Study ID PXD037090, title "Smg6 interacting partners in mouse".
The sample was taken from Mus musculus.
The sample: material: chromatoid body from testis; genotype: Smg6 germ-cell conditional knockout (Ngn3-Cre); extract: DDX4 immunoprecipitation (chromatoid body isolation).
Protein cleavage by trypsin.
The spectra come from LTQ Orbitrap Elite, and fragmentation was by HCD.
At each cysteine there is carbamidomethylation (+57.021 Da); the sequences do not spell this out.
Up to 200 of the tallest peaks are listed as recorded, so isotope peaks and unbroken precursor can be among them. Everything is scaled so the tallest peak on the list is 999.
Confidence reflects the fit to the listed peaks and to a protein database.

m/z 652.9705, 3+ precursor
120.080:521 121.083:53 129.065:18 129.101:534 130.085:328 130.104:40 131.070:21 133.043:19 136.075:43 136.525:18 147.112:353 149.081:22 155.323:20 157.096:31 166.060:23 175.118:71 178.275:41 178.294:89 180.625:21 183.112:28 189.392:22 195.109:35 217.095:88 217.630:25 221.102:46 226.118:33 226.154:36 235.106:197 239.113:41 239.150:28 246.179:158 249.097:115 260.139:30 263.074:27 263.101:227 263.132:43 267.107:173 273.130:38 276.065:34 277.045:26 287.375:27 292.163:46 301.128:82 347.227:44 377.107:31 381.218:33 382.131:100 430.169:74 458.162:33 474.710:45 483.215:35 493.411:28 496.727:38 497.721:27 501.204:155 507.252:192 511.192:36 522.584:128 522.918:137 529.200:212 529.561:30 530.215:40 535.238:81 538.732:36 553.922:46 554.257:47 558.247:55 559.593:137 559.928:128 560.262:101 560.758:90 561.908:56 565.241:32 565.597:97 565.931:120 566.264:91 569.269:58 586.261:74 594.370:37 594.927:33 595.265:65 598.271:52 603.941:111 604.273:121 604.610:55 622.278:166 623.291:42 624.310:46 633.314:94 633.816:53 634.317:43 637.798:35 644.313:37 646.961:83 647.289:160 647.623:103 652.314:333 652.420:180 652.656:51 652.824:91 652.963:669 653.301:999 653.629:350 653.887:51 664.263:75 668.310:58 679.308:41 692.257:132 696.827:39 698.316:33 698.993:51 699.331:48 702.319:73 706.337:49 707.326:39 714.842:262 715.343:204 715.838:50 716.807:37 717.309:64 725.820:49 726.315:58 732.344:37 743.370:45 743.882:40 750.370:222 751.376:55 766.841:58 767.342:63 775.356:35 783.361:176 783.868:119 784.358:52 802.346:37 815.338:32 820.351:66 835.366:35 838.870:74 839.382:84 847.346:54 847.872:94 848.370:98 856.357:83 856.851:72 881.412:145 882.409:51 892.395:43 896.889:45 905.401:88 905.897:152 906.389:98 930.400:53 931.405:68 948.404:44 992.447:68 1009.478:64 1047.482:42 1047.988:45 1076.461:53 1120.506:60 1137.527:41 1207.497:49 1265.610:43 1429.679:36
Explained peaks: y(1) +K 147.112 | y(2) +V 246.179 | y(3) +T 347.227 | y(4) +C 507.252 | y(5) +D 622.278 | y(6) +K 750.370 | y(7) +M 881.412 | y(8) +Q 1009.478 | y(9) +Q 1137.527 | y(9)++ 569.269 | y(10) +K 1265.610 | y(10)++ 633.314 | y(11)++ +Y 714.842 | y(12)++ +H 783.361 | y(12)+++ 522.584 | y(13)+++ +E 565.597 | y(14)++ +D 905.401 | y(14)+++ 603.941 | b(2) +FD 263.101 | b(4) +EH 529.200 | b(5) +Y 692.257 | b(6) +K 820.351 | b(7) +Q 948.404 | b(7)++ 474.710 | b(8) +Q 1076.461 | b(8)++ 538.732 | b(9) +M 1207.497 | b(10)++ +K 668.310 | b(11)++ +D 725.820 | b(13)++ +CT 856.357 | b(14)++ +V 905.897 | y(1)-H2O 129.101 | y(1)-NH3 130.085 | y(8)-NH3 992.447 | y(8)-NH3++ 496.727 | y(9)-NH3 1120.506 | y(10)-H2O++ 624.310 | y(11)-NH3++ 706.337 | y(13)-NH3++ 839.382 | b(4)-H2O 511.192 | b(6)-H2O 802.346 | b(7)-H2O 930.400 | b(7)-NH3 931.405 | b(8)-NH3++ 530.215 | b(9)-H2O++ 595.265 | b(11)-H2O++ 716.807 | b(11)-NH3++ 717.309 | b(13)-H2O++ 847.346 | b(14)-H2O++ 896.889 | a(2) 235.106 | a(4) 501.204 | a(5) 664.263 | parent-H2O+++ 646.961 | parent-NH3+++ 647.289 | parent+++ 652.963 | EH-CO internal 239.113 | EH-H2O internal 249.097 | MK internal 260.139 | EH internal 267.107 | HY-CO internal 273.130 | YK internal 292.163 | HY internal 301.128 | DCT internal 377.107 | DEH internal 382.131 | EHY internal 430.169 | immonium F 120.080 | immonium C(cam) 133.043 | immonium Y 136.075 | immonium F 13C 121.083 | y(1)-H2O 13C 130.104 | y(12)+++ 13C 522.918 | y(13)+++ 13C 565.931 | y(13)+++ 13C2 566.264 | y(14)+++ 13C 604.273 | y(14)+++ 13C2 604.610 | y(10)++ 13C 633.816 | y(10)++ 13C2 634.317 | parent-NH3+++ 13C 647.623 | parent+++ 13C 653.301 | parent+++ 13C2 653.629 | y(11)++ 13C 715.343 | b(11)++ 13C 726.315 | y(6) 13C 751.376 | y(12)++ 13C 783.868 | y(7) 13C 882.409
Proposed sequence: FDEHYKQQMKDCTVK
Assignment confidence: 0.99
Could also be: none
Error: +1.4 ppm | Intensity explained: 72% | Cleavages seen: 14 of 14 | Source protein: Sulfotransferase 1E1 (Sult1e1, P49891) | Protein's organism: Mus musculus | Neutral mass: 1955.890 Da